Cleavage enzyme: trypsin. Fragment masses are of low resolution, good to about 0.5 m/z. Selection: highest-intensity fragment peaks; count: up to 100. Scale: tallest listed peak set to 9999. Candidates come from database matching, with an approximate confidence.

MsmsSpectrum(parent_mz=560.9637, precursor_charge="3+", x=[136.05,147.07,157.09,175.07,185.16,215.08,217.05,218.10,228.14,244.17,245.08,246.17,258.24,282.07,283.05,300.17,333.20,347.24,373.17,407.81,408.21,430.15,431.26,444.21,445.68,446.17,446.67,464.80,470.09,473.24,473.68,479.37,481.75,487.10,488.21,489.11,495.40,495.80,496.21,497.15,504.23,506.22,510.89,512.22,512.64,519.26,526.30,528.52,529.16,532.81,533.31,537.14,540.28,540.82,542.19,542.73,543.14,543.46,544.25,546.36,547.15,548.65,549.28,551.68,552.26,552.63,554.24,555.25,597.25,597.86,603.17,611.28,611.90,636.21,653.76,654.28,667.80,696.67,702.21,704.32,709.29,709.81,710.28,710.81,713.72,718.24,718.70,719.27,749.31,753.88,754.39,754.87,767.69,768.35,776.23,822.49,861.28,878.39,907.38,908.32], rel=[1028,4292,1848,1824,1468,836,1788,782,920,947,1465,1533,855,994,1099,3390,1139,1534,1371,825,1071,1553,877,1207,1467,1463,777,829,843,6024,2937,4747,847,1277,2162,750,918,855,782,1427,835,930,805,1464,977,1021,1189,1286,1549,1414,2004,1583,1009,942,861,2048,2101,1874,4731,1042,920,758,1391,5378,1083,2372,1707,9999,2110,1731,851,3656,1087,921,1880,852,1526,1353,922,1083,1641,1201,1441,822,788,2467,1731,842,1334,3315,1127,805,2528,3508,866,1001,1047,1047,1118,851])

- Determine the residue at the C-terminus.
  Lysine [K].

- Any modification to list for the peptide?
  No, none.

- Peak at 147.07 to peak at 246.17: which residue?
  The gap comes to 99.10. The residue that fits is valine (V), residue mass 99.07.

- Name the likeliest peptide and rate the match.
  SREDSQRPGAHLTVK 99%

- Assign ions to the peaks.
  555.25,precursor-H2O+++
147.07,y1
611.28,b11++
768.35,b14++
488.21,b4
597.25,y5 or y11++
542.73,b10++
430.15,b7++
347.24,y3
246.17,y2
667.80,b12++
373.17,b3
822.49,y8
244.17,b2
489.11,b4 iso1

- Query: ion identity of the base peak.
  The peak at m/z 555.25 is precursor-H2O+++: the whole peptide after loss of water.

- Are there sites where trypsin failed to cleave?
  Missed cleavages: 1; C-terminal to R2.

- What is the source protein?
  Heterogeneous nuclear ribonucleoprotein A1 (HNRNPA1, P09651), residues 91 to 105 (not unique: other genes encoding it, 1).